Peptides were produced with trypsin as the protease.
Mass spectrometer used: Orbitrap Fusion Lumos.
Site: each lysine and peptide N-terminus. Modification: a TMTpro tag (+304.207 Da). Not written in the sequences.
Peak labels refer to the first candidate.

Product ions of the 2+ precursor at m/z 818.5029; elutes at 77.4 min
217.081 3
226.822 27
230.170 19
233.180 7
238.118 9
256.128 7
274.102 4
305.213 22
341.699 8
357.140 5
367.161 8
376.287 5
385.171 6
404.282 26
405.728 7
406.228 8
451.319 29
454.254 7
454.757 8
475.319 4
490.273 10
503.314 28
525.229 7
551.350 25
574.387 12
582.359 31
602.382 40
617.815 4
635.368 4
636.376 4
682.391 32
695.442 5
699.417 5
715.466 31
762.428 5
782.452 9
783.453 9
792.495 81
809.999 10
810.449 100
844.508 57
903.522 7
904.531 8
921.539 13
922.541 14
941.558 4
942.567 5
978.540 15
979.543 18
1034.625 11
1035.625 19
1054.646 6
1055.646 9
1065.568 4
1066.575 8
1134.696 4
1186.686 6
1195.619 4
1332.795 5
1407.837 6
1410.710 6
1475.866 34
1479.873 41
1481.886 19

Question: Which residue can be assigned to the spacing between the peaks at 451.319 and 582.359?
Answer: The gap amounts to 131.040; the matching residue is methionine (M) at residue mass 131.040.

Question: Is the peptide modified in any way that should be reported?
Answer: No, none to report.

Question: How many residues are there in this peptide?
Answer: 9 residues in total.

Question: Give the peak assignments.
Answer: 451.319 (y1) | 582.359 (y2) | 695.442 (y3) | 792.495 (y4) | 921.539 (y5) | 1034.625 (y6) | 503.314 (b2) | 602.382 (b3) | 715.466 (b4) | 844.508 (b5) | 941.558 (b6) | 1054.646 (b7) | 903.522 (y5-H2O) | 475.319 (a2) | 574.387 (a3) | 305.213 (whole tag) | 904.531 (y5-H2O isotope) | 922.541 (y5 isotope) | 942.567 (b6 isotope)

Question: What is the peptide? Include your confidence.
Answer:
1. PTVLEPIMK	99%